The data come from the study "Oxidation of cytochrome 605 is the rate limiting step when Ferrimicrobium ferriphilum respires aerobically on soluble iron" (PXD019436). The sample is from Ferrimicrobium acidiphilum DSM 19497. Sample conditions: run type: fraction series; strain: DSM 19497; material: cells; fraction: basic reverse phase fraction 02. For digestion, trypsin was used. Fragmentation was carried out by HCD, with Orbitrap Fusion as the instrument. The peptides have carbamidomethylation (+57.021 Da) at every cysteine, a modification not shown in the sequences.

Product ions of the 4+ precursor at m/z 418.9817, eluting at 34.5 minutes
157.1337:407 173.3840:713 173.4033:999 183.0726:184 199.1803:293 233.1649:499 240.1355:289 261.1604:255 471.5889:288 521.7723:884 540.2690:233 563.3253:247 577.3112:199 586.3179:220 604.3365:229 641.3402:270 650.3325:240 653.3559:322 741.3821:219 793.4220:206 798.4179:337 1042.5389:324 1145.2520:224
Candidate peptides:
1. FLIEKPFGHDLASAK | 90%
PTMs: none
Theoretical neutral mass: 1671.8984 Da
Error: -0.4 ppm
Explained intensity: 49%
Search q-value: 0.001
Organism: Ferrimicrobium acidiphilum
Precursor neutral mass: 1671.898 Da
Stretches of unproven order: F1-L2, E4-K5, P6-F7, D10-K15
Ion assignments:
233.16,a2
261.16,b2
471.59,y13+++
521.77,y10++
577.31,y11-NH3++
586.32,y6-H2O
604.34,y6
641.34,y12-H2O++
650.33,y12++
741.38,y7
798.42,y8
1042.54,y10